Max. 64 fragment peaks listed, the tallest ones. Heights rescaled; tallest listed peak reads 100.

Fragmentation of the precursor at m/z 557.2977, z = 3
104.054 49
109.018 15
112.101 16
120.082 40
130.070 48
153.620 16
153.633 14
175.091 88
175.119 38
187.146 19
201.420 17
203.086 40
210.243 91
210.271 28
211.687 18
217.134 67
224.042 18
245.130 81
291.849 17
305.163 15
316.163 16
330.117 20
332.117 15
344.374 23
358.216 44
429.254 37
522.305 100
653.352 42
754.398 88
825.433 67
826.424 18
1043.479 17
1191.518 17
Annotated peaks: 175.119 = y1, 522.305 = y4, 653.352 = y5, 754.398 = y6, 825.433 = y7, 203.086 = b2, 305.163 = y2-NH3, 175.091 = a2, 217.134 = PF-CO internal, 245.130 = PF internal, 358.216 = PFI internal, 429.254 = APFI internal, 104.054 = immonium M, 120.082 = immonium F
Possible peptides:
1) MAPFIATLATMTVFR (90%)
Monoisotopic mass: 1668.8732 Da
Precursor mass error: -1.1 ppm
Explained intensity: 64%
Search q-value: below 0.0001
Protein match: Ribose import permease protein RbsC (rbsC, P36948)
Taxon: Bacillus subtilis
Stretches of unproven order: M1-A2, P3-L8, T12-F14

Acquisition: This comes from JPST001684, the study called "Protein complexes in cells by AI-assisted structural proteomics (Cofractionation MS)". The sample analysed here came from Bacillus subtilis subsp. subtilis str. 168. Experimental condition: strain: 168. For digestion, trypsin was used. Instrument used: Q Exactive.